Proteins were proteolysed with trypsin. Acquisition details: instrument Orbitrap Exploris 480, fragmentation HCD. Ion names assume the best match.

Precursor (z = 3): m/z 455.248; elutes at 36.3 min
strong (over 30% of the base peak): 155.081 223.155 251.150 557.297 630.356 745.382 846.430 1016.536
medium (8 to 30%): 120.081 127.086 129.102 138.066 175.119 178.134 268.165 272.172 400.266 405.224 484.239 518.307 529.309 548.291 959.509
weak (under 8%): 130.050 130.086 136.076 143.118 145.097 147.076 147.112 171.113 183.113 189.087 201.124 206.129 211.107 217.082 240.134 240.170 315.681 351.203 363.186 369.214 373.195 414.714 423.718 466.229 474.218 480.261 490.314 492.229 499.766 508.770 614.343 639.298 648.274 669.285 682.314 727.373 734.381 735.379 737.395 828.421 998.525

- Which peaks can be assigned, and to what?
  y1+ +R 175.119, y2+ +P 272.172, y3+ +K 400.266, y4+ +E 529.309, y5+ +T 630.356, y5++ 315.681, y6+ +D 745.382, y6++ 373.195, y7+ +T 846.430, y7++ 423.718, y8+ +L 959.509, y8++ 480.261, y9+ +G 1016.536, y9++ 508.770, y10++ +P 557.297, b2+ +HL 251.150, b4+ +PG 405.224, b5+ +L 518.307, b7+ +TD 734.381, y6-H2O+ 727.373, y7-H2O+ 828.421, y7-H2O++ 414.714, y9-H2O+ 998.525, y9-H2O++ 499.766, y10-H2O++ 548.291, a2+ 223.155, a5+ 490.314, internal-PG-CO 127.086, internal-GL-CO 143.118, internal-PG 155.081, internal-GL 171.113, internal-TD-CO 189.087, internal-TD 217.082, internal-LPG 268.165, internal-PGLT 369.214, internal-DTEK 474.218, internal-PGLTD 484.239

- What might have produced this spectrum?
  - HLPGLTDTEKPR [99%]

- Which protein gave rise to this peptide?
  40S ribosomal protein S6 (AXG93_4316s1390, A0A176VUQ7), residues 156 to 167; the same sequence is also encoded elsewhere (other genes: 1).

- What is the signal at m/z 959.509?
  Peak m/z 959.509 -> y8+: the last 8 residues (LTDTEKPR), charge 1+.

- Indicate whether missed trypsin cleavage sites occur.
  Zero missed sites.